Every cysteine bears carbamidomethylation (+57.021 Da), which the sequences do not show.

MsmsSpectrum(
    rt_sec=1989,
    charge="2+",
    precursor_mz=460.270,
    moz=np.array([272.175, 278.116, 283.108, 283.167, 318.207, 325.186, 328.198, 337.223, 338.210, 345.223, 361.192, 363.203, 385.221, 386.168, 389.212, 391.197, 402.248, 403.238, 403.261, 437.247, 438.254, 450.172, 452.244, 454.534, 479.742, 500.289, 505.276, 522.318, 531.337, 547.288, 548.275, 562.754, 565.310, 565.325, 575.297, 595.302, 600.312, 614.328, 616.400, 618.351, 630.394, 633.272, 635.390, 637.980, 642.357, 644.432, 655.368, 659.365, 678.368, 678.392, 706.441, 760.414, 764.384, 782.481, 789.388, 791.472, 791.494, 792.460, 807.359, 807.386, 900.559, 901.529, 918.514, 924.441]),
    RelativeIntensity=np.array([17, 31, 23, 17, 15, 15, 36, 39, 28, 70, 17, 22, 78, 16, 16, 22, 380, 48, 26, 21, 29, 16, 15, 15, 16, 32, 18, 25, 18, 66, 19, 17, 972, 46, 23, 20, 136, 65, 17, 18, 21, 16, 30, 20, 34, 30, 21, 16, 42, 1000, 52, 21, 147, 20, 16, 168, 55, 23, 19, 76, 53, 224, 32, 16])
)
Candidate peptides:
  QLLYGGLR | 0.50
  QLLYGGIR | 0.50
The I/L forms fit the peaks equally well.
Neutral mass: 918.525 Da
Marked peaks under the best match: 678.392 y6, 565.310 y5, 402.248 y4, 791.472 y7, 385.221 y4-NH3, 345.223 y3, 614.328 b6-H2O, 337.223 b3-H2O, 328.198 y3-NH3, 500.289 b4-H2O, 338.210 b3-NH3, 391.197 int. LYGG, 548.275 y5-NH3

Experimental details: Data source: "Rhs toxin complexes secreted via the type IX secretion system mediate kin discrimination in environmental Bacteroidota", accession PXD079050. Taxon: Chryseobacterium nematophagum. Experimental condition: material: culture supernatant (secreted proteins); time: overnight culture; extract: TCA precipitation. Digestion: trypsin. Spectra were acquired on timsTOF HT.